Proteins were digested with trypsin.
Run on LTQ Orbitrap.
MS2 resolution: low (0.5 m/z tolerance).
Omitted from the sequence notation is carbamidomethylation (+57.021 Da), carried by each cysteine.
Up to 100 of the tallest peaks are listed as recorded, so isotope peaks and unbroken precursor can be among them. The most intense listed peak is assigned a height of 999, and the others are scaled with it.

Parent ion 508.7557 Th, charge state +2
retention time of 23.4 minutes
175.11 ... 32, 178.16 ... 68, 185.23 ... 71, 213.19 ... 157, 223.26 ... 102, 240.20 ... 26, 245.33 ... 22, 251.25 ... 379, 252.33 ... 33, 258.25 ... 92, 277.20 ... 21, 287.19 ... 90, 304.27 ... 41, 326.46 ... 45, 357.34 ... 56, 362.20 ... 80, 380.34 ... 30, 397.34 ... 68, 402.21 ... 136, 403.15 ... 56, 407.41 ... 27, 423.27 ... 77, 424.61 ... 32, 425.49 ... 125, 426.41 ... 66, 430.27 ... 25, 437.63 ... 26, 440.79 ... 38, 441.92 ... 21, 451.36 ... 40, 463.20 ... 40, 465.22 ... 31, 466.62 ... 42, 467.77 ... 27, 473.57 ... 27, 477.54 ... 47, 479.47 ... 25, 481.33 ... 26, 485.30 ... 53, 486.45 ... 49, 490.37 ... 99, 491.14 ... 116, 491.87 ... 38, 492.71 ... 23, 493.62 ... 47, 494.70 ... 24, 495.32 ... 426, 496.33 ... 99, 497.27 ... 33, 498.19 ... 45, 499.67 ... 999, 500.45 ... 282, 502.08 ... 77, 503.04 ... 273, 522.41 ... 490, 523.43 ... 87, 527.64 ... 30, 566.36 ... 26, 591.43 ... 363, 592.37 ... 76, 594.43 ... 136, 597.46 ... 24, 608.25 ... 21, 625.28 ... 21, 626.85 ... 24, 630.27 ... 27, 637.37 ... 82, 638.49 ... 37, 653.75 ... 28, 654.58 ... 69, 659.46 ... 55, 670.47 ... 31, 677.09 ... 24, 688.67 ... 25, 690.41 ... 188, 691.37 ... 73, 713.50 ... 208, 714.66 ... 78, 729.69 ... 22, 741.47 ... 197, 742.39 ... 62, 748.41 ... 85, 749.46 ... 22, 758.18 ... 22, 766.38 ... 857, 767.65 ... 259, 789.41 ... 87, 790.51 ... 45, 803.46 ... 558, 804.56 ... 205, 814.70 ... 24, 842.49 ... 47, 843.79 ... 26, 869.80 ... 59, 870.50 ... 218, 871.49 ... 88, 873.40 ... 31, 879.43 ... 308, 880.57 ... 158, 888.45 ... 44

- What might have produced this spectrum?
  1. HLEDVFEK - secure, 99%

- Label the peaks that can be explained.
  [(223.26, "a2"), (251.25, "b2"), (258.25, "y2-18"), (380.34, "b3"), (423.27, "y3"), (495.32, "b4"), (496.33, "b4 13C"), (499.67, "parent-18^2"), (522.41, "y4"), (523.43, "y4 13C"), (594.43, "b5"), (637.37, "y5"), (638.49, "y5 13C"), (713.50, "a6"), (741.47, "b6"), (742.39, "b6 13C"), (748.41, "y6-18"), (766.38, "y6"), (870.50, "b7"), (871.49, "b7 13C"), (879.43, "y7"), (880.57, "y7 13C")]